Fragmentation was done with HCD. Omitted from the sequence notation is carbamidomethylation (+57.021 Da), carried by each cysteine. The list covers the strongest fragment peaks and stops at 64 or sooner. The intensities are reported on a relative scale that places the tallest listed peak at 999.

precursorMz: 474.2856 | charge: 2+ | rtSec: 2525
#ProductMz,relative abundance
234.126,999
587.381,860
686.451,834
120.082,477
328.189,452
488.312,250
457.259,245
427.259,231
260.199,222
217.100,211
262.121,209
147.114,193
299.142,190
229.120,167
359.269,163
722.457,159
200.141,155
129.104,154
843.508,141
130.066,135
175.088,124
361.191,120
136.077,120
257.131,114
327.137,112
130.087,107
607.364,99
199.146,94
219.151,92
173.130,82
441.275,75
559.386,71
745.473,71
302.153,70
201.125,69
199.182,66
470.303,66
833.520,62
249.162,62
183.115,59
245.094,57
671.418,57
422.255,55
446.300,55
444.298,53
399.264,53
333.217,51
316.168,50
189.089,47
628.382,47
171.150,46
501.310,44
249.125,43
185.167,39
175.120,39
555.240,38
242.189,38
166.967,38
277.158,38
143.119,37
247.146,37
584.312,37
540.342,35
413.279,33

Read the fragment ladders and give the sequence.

The precursor is at m/z 474.2856, its charge is 2+, and its neutral mass is 946.557 Da.

Here is the y series, read from the C-terminus and starting from water plus a proton (19.018):
y1 147.114: +128.096 = K
y2 260.199: +113.085 = L/I
y3 359.269: +99.070 = V
y4 488.312: +129.043 = E
y5 587.381: +99.069 = V
y6 686.451: +99.070 = V
y7 833.520: +147.069 = F
Remaining mass between the last y ion and MH+: 114.04 = N

b series, read from the N-terminus, beginning at a proton (1.007):
b2 262.121: +261.114 = a gap that could be F + N
b3 361.191: +99.070 = V

The match is the peptide NFVVEVIK. Its calculated mass is 946.549 Da. The steps do not tell L from I, so the letters chosen there are not shown by the ladders.

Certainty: secure
Peak annotations: 147.114 [y1], 260.199 [y2], 359.269 [y3], 488.312 [y4], 587.381 [y5], 686.451 [y6], 833.520 [y7], 262.121 [b2], 361.191 [b3], 129.104 [y1-H2O], 130.087 [y1-NH3], 242.189 [y2-H2O], 470.303 [y4-H2O], 245.094 [b2-NH3], 234.126 [a2], 171.150 [internal VV-CO], 199.146 [internal VV], 201.125 [internal VE-CO], 219.151 [internal FV-CO], 229.120 [internal VE], 247.146 [internal FV], 328.189 [internal VVE], 427.259 [internal VVEV], 441.275 [internal VEVI], 120.082 [imm(F)]